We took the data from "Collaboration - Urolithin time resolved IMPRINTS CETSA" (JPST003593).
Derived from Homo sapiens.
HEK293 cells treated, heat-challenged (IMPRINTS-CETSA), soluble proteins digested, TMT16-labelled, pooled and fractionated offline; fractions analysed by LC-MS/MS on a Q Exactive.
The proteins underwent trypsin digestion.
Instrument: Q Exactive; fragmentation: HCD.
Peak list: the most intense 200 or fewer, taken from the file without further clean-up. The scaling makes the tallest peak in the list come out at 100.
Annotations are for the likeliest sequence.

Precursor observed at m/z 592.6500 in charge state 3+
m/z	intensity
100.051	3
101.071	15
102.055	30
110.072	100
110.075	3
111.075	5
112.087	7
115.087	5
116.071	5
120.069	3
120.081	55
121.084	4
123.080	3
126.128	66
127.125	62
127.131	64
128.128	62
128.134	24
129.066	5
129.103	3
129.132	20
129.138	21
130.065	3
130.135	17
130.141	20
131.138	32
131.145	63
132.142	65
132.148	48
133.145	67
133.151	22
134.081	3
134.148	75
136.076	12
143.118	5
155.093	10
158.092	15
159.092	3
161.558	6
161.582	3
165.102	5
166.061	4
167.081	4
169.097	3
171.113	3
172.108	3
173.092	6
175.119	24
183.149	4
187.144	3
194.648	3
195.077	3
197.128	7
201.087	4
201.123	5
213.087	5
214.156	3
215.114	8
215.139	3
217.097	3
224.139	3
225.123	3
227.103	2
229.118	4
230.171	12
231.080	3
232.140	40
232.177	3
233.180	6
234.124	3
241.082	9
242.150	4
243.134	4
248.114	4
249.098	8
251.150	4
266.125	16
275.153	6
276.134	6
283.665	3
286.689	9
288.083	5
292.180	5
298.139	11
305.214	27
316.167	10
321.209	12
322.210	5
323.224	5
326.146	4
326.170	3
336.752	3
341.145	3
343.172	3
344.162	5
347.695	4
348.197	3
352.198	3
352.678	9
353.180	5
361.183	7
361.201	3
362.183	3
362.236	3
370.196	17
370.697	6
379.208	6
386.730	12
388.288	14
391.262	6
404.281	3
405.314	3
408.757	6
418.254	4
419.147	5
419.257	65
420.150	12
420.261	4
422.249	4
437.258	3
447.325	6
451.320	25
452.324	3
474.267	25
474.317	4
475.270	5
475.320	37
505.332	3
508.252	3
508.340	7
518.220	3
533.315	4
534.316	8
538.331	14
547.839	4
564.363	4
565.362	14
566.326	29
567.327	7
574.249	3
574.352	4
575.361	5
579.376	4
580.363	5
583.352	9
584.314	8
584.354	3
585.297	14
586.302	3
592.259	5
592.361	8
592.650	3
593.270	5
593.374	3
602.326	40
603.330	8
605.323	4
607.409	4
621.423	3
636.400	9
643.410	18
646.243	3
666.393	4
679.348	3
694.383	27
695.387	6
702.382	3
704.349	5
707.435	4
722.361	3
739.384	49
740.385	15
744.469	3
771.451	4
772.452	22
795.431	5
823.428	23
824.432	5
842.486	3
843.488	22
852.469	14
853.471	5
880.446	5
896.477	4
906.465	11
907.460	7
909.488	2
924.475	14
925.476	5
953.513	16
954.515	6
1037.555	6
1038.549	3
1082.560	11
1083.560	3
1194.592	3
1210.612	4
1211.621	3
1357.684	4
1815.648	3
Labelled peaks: 175.119 (y1), 232.140 (y2), 361.183 (y3), 474.267 (y4), 602.326 (y5), 739.384 (y6), 370.196 (y6²⁺), 852.469 (y7), 953.513 (y8), 1082.560 (y9), 1210.612 (y10), 1357.684 (y11), 679.348 (y11²⁺), 419.257 (b1), 566.326 (b2), 694.383 (b3), 823.428 (b4), 924.475 (b5), 1037.555 (b6), 158.092 (y1-NH3), 215.114 (y2-NH3), 343.172 (y3-H2O), 584.314 (y5-H2O), 585.297 (y5-NH3), 722.361 (y6-NH3), 906.465 (b5-H2O), 391.262 (a1), 538.331 (a2), 666.393 (a3), 795.431 (a4), 896.477 (a5), 592.650 (parent³⁺), 187.144 (internal-TI-CO), 197.128 (internal-TI-H2O), 214.156 (internal-QL-CO), 215.139 (internal-TI), 225.123 (internal-LE-H2O), 242.150 (internal-QL), 243.134 (internal-LE), 251.150 (internal-IH), 266.125 (internal-HQ), 276.134 (internal-FQ), 352.198 (internal-TIH), 379.208 (internal-IHQ), 508.252 (internal-HQLE), 101.071 (immonium Q), 102.055 (immonium E), 110.072 (immonium H), 112.087 (immonium R-NH3), 120.081 (immonium F), 305.214 (whole tag), 126.128 (reporter), 127.125 (reporter), 127.131 (reporter), 128.128 (reporter), 128.134 (reporter), 129.132 (reporter), 129.138 (reporter), 130.135 (reporter), 130.141 (reporter), 131.138 (reporter), 131.145 (reporter), 132.142 (reporter), 132.148 (reporter), 133.145 (reporter), 133.151 (reporter), 134.148 (reporter), 111.075 (immonium H isotope), 121.084 (immonium F isotope), 362.183 (y3 isotope), 370.697 (y6²⁺ isotope), 420.261 (b1 isotope), 475.270 (y4 isotope), 567.327 (b2 isotope), 586.302 (y5-NH3 isotope), 603.330 (y5 isotope), 695.387 (b3 isotope), 740.385 (y6 isotope), 824.432 (b4 isotope), 853.471 (y7 isotope), 925.476 (b5 isotope), 954.515 (y8 isotope), 1038.549 (b6 isotope), 1083.560 (y9 isotope), 1211.621 (y10 isotope)
Candidate: [TMTpro]-NFQETIHQLEGR (confidence 99%)
Modified residues: a TMTpro tag on the N-terminus; Elemental formula: C71[13C]7H123N21[15N]2O24; Monoisotopic mass: 1774.9287 Da; Bonds covered: 11 of 11; Protein's organism: Homo sapiens; Neutral mass: 1774.928 Da